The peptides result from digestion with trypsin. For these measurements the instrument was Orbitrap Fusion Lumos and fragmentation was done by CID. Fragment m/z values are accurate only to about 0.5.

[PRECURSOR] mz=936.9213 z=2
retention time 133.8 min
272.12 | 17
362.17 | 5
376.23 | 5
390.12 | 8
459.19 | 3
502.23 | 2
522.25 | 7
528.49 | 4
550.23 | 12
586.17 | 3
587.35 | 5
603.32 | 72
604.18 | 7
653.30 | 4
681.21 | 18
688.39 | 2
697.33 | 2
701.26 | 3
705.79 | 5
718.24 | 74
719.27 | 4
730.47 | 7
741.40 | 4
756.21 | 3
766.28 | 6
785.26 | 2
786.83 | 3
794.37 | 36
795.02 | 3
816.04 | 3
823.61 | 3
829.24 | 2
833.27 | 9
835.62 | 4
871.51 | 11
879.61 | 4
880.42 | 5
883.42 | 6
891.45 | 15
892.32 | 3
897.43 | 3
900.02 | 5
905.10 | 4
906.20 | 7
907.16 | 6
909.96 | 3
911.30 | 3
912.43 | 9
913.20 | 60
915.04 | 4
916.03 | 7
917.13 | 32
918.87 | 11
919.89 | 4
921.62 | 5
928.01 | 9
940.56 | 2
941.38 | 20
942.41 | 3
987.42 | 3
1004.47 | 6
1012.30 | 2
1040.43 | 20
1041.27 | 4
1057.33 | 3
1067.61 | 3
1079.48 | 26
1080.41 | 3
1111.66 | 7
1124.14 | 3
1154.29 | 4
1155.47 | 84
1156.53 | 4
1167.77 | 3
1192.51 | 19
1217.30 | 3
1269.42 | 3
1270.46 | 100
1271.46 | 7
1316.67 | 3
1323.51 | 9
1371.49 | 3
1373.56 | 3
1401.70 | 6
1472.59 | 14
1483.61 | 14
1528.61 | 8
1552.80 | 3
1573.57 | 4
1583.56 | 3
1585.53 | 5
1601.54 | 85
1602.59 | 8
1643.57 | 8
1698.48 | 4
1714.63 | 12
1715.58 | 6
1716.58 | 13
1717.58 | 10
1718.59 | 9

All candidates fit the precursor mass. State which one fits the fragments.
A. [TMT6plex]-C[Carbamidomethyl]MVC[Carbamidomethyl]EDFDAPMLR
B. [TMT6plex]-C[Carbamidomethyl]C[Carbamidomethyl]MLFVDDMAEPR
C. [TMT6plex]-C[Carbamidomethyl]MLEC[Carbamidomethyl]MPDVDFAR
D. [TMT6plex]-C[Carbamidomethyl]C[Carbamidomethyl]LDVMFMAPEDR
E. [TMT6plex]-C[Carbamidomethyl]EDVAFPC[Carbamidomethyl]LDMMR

[TMT6plex]-C[Carbamidomethyl]C[Carbamidomethyl]MLFVDDMAEPR, choice B. Per candidate, the matched b and y ions number 5 for A, 20 for B, 4 for C, 9 for D and 3 for E.

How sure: 0.99
Ion assignments:
1270.46	b8
1601.54	b11
1155.47	b7
718.24	y6
603.32	y5
794.37	b4
1079.48	y9
1040.43	b6
941.38	b5
1192.51	y10
681.21	b3
272.12	y2
1483.61	y12
1472.59	b10
550.23	b2
833.27	y7
1323.51	y11
928.01	precursor-H2O++
1602.59	b11 isotope
390.12	b1
1271.46	b8 isotope
604.18	y5 isotope
522.25	a2
766.28	a4
362.17	a1
719.27	y6 isotope
1156.53	b7 isotope
1041.27	b6 isotope
1080.41	y9 isotope
586.17	y5-NH3
942.41	b5 isotope
1583.56	b11-H2O
701.26	y6-NH3
1373.56	a9